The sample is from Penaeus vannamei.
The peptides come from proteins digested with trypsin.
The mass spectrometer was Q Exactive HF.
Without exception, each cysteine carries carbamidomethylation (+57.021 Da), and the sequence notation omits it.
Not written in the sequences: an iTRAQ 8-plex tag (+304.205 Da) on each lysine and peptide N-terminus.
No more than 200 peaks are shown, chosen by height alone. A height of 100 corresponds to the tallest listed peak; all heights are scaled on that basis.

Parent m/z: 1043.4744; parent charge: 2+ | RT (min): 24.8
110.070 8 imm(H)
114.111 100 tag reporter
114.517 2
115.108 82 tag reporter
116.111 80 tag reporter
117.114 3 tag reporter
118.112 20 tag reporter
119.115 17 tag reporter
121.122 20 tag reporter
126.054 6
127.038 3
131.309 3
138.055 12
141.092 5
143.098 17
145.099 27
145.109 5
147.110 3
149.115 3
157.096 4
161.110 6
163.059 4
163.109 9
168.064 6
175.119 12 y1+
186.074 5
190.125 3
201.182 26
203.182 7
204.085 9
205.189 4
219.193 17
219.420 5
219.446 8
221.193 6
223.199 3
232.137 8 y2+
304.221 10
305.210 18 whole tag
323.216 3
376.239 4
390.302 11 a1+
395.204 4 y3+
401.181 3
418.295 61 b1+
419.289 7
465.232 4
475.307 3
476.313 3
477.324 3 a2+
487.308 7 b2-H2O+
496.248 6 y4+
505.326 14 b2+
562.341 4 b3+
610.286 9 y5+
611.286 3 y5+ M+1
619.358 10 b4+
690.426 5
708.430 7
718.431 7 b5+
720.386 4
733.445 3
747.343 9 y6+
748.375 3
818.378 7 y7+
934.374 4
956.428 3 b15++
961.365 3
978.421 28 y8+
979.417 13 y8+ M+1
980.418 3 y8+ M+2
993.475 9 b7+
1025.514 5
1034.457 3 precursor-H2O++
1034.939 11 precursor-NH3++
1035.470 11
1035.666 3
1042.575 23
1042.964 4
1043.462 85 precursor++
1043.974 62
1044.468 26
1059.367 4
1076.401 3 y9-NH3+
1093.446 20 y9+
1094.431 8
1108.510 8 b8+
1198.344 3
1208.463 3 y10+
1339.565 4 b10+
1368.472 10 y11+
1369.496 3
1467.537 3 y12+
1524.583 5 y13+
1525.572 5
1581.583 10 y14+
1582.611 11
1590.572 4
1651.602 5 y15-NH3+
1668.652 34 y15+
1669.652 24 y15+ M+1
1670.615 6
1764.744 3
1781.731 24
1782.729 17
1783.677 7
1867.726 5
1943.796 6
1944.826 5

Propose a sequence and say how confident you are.
ISGGVCDDCAHNTYGR
Match confidence: secure, 99%

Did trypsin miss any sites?
There are none.